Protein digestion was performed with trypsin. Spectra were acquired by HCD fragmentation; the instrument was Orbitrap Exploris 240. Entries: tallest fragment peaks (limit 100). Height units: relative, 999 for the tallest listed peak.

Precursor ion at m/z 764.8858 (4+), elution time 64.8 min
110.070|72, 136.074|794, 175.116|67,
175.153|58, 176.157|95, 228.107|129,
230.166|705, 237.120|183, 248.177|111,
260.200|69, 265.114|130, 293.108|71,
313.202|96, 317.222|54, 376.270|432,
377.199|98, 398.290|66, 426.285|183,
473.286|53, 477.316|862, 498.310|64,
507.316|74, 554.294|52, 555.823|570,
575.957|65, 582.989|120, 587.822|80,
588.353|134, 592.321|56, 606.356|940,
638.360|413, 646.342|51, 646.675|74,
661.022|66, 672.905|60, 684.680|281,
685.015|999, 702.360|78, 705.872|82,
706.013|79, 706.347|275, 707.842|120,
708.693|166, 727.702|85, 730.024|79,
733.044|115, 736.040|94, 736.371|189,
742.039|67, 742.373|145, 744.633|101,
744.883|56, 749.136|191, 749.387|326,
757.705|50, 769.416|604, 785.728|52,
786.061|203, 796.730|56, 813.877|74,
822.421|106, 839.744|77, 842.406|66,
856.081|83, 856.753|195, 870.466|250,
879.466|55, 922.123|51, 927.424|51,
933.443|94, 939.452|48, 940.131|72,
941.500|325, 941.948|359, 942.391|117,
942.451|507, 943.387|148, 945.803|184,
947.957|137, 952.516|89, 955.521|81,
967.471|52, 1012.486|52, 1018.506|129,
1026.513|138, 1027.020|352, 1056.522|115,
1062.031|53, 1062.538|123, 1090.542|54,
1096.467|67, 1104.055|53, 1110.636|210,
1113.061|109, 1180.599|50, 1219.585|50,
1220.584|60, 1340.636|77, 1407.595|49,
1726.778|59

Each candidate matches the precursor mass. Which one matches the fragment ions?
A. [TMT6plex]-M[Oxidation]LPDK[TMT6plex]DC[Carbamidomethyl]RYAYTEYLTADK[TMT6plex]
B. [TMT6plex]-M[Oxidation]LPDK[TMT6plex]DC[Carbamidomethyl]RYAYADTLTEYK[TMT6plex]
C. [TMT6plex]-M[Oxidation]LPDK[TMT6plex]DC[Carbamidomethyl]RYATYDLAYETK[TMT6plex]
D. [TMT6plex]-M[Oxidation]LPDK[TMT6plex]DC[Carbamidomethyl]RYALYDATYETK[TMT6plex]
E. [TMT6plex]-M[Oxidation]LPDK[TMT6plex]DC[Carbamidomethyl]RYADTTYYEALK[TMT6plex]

Choice D, [TMT6plex]-M[Oxidation]LPDK[TMT6plex]DC[Carbamidomethyl]RYALYDATYETK[TMT6plex]. Ion matches (b and y): 7 for A, 7 for B, 9 for C, 14 for D and 7 for E.

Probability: 99%
Peak assignments:
- 136.07: immonium Y
- 230.17: cleaved tag
- 376.27: y1
- 377.20: b1
- 426.29: b2-CH4SO
- 477.32: y2
- 587.82: b6++
- 606.36: y3
- 638.36: b4-CH4SO
- 702.36: b4
- 706.01: b13+++
- 769.42: y4
- 785.73: y15+++
- 870.47: y5
- 933.44: y13-NH3++
- 941.50: y6
- 941.95: y13++
- 942.45: y13++ 13C
- 1056.52: y7
- 1110.64: b6-CH4SO
- 1219.59: y8
- 1220.58: y8 13C